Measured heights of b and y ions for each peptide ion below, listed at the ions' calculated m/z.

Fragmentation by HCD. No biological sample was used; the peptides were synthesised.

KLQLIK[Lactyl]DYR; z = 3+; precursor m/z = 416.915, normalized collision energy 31
175.119 26 y1
227.108 1 y3++
242.186 7 b2
327.166 19 y4++
338.182 90 y2
370.245 19 b3
383.708 9 y5++
440.250 1 y6++
453.209 57 y3
483.329 62 b4
596.413 24 b5
653.325 100 y4
766.409 9 y5
796.529 2 b6
879.493 1 y6
911.556 1 b7

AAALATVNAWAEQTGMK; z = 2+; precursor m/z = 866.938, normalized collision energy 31
143.081 36 b2
147.113 23 y1
214.119 100 b3
278.153 5 y2
327.203 37 b4
335.175 10 y3
398.240 17 b5
436.222 17 y4
499.287 4 b6
511.242 5 y9++
564.281 16 y5
598.356 1 b7
693.324 10 y6
712.399 2 b8
764.361 40 y7
950.440 27 y8
1021.477 19 y9
1040.552 1 b11
1135.520 60 y10
1234.589 22 y11
1335.636 30 y12
1406.673 24 y13
1519.757 2 y14

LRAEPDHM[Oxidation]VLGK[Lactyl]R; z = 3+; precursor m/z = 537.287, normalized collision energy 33
175.119 21 y1
270.192 3 b2
273.174 1 y4++
284.166 1 b5++
341.230 1 b3
375.235 3 y2
410.209 87 b7++
432.257 36 y3
464.755 12 y7++
470.272 24 b4
483.727 43 b8++
533.261 11 b9++
545.341 72 y4
570.795 4 y9++
589.803 3 b10++
618.314 7 b11++
644.409 78 y5
682.352 100 b6
791.444 17 y6
819.411 15 b7
966.446 1 b8

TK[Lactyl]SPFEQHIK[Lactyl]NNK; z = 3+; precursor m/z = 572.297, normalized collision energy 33
147.113 26 y1
261.156 16 y2
288.161 9 y4++
302.171 78 b2
375.199 30 y3
389.203 49 b3
413.233 11 y6++
514.246 3 b8++
541.783 9 y8++
575.315 65 y4
615.317 28 y9++
633.324 4 b5
663.844 100 y10++
688.399 39 y5
707.360 100 y11++
807.418 9 y12++
825.458 42 y6
953.516 22 y7
1082.559 31 y8
1229.627 21 y9
1326.680 5 y10